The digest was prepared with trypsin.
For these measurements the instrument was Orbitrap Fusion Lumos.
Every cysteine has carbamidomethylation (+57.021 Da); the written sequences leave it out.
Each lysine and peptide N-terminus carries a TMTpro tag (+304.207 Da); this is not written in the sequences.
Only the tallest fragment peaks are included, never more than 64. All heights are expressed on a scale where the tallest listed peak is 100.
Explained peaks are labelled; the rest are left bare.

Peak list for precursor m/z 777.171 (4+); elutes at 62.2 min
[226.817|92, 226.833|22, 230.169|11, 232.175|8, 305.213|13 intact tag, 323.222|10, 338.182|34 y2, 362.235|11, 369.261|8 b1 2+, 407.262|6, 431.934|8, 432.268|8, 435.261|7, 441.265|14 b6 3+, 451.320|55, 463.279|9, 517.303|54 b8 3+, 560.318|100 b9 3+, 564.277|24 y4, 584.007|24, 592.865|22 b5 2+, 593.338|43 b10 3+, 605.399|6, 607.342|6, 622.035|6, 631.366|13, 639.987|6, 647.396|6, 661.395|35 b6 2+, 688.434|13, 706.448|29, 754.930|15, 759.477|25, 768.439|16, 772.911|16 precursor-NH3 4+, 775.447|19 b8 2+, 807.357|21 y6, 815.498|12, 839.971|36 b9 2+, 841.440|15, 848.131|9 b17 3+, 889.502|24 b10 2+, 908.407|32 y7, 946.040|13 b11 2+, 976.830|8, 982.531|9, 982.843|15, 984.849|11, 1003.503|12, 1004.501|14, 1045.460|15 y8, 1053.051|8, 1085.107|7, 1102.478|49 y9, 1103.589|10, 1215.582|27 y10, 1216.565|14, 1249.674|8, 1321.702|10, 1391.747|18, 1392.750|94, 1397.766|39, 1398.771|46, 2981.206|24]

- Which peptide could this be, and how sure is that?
  KFAQTHIDEVIIGHTNEPEYR (confident, 99%)

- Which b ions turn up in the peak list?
  b1, b5, b6, b8, b9, b10, b11 and b17.

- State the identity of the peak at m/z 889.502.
  The signal at m/z 889.502 corresponds to b10 2+, namely the first 10 residues (KFAQTHIDEV), charge 2+.

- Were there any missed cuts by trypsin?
  1 found, after K1.

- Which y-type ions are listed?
  y2, y4, y6, y7, y8, y9 and y10.